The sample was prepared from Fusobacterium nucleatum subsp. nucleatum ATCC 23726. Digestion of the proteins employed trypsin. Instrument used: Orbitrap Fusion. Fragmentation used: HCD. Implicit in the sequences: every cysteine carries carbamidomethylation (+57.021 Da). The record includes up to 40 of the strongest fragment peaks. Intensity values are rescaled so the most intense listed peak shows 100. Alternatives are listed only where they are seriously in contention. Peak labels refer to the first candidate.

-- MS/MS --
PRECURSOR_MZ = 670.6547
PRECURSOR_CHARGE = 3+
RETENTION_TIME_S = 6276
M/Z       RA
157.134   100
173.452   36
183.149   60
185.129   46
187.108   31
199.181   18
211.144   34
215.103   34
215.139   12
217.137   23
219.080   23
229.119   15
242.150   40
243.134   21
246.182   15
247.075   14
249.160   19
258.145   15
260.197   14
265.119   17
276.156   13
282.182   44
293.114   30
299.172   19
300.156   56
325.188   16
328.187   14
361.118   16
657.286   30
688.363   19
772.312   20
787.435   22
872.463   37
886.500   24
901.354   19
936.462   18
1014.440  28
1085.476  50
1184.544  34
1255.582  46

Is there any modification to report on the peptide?
Yes. Reportable: deamidation on N13.

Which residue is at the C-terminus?
K (lysine).

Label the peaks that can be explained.
157.134 = a2, 185.129 = b2, 242.150 = AVA internal, 258.145 = y2-H2O, 276.156 = y2, 282.182 = PIA internal, 300.156 = b3, 325.188 = NPI internal, 361.118 = DMN internal, 657.286 = y5, 772.312 = y6, 901.354 = y7, 1014.440 = y8, 1085.476 = y9, 1184.544 = y10, 1255.582 = y11

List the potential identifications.
* ALDMNPIAVALEN[Deamidated]HEDEK (prob. 0.99)